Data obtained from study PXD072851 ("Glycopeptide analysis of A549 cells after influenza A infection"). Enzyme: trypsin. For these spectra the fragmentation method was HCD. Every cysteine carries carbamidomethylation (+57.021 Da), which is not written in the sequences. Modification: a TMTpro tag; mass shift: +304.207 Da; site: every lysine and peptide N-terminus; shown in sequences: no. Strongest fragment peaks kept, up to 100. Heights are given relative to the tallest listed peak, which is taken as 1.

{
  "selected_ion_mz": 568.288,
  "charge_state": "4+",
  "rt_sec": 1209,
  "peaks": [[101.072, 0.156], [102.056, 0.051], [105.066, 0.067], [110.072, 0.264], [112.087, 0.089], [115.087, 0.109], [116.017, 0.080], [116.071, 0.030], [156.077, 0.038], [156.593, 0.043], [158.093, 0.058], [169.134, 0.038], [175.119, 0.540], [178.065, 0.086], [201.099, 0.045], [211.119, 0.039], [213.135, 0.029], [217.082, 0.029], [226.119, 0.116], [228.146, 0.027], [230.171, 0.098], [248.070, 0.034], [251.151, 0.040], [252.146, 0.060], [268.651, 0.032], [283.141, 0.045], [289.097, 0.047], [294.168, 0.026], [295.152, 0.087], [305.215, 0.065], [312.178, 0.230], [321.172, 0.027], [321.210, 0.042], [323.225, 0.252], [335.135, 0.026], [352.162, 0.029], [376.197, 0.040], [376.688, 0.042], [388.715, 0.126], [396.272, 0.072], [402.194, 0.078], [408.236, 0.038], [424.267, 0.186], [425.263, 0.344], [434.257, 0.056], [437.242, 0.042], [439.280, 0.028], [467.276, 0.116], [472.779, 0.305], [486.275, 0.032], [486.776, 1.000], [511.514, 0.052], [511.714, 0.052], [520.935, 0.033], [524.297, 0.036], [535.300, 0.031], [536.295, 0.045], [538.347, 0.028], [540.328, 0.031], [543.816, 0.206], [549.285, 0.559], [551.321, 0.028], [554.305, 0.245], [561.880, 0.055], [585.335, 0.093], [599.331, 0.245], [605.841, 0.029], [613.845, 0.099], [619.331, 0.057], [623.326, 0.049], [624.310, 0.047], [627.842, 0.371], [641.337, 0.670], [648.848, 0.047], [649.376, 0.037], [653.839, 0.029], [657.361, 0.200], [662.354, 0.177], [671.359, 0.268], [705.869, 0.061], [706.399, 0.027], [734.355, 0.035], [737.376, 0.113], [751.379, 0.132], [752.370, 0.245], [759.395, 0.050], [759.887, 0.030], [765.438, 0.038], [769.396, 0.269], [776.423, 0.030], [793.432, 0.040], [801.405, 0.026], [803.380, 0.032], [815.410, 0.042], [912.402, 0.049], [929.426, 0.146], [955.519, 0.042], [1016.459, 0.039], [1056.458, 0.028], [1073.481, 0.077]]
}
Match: EDARPVPQGSCQSELHR - 99%
Modified residues: only the fixed ones | Chemical formula: C87[13C]7H153N29[15N]2O32S | Calculated monoisotopic mass: 2269.1194 Da | Share of listed intensity explained: 71% | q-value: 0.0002 | Protein: Insulin-like growth factor-binding protein 4 (IGFBP4, P22692) | Protein positions: 164-180 | Residues the ladder does not order: A3-R4
Fragment assignments:
- 101.072: immonium Q
- 102.056: immonium E
- 110.072: immonium H
- 112.087: immonium R-NH3
- 156.593: y2 2+
- 158.093: y1-NH3
- 175.119: y1
- 213.135: y3 2+
- 217.082: internal SE
- 226.119: internal PQ
- 228.146: internal AR
- 248.070: internal SC
- 251.151: internal LH
- 268.651: y4-H2O 2+
- 283.141: internal PQG
- 289.097: internal CQ
- 294.168: y2-H2O
- 295.152: y2-NH3
- 305.215: tag ion
- 312.178: y2
- 321.172: y5 2+
- 376.197: y6-H2O 2+
- 376.688: y6-NH3 2+
- 388.715: b4 2+
- 408.236: y3-NH3
- 424.267: internal ARPV
- 425.263: y3
- 434.257: b1
- 437.242: b5 2+
- 486.776: b6 2+
- 535.300: b7 2+
- 536.295: y4-H2O
- 549.285: b2
- 554.305: y4
- 599.331: b8 2+
- 619.331: b9-NH3 2+
- 623.326: y5-H2O
- 624.310: y5-NH3
- 627.842: b9 2+
- 641.337: y5
- 662.354: b10-H2O 2+
- 671.359: b10 2+
- 751.379: b11 2+
- 752.370: y6-NH3
- 759.395: b4-NH3
- 769.396: y6
- 776.423: b4
- 815.410: b12 2+
- 912.402: y7-NH3
- 929.426: y7
- 955.519: b6-NH3
- 1016.459: y8
- 1056.458: y9-NH3
- 1073.481: y9